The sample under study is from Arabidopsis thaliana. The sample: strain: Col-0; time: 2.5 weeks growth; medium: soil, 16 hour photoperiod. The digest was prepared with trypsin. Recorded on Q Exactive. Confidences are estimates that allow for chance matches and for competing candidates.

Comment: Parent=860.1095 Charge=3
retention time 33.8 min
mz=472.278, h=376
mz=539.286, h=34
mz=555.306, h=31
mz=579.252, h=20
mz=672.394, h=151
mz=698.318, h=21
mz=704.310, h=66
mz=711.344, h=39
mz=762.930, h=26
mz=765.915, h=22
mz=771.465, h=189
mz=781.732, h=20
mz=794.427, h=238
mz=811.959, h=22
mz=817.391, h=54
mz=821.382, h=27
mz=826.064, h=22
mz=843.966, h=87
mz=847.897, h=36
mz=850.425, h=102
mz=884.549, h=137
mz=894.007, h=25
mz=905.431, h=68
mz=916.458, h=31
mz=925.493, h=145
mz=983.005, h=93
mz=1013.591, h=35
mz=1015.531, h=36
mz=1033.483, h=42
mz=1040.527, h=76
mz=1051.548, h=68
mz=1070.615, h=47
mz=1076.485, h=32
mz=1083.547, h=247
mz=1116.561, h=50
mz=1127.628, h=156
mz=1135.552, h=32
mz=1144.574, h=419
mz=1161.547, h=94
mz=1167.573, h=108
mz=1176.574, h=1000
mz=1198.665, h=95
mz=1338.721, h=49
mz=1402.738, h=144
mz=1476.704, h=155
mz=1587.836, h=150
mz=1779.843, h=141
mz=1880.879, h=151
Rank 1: LIGESNDYVGKGM[+15.9949]AGGEIVVTPVEK (99%)
Chemical formula: C112H184N28O39S; Precursor error: +2.7 ppm; Share of listed intensity explained: 47%; Measured neutral mass: 2577.307 Da; Residues the ladder does not order: L1-E4, S5-N6, G12-M13, V20-T21, P22-K25
Fragment ions:
ion	m/z
y4	472.278
y6	672.394
y15++	765.915
y7	771.465
y16++	794.427
y17-CH4SO++	811.959
y17++	843.966
b17++	847.897
y8	884.549
y18++	925.493
y19++	983.005
y9	1013.591
y21-CH4SO++	1051.548
y10	1070.615
y21++	1083.547
y11	1127.628
y23-H2O++	1167.573
y12	1198.665
y14	1402.738
y16	1587.836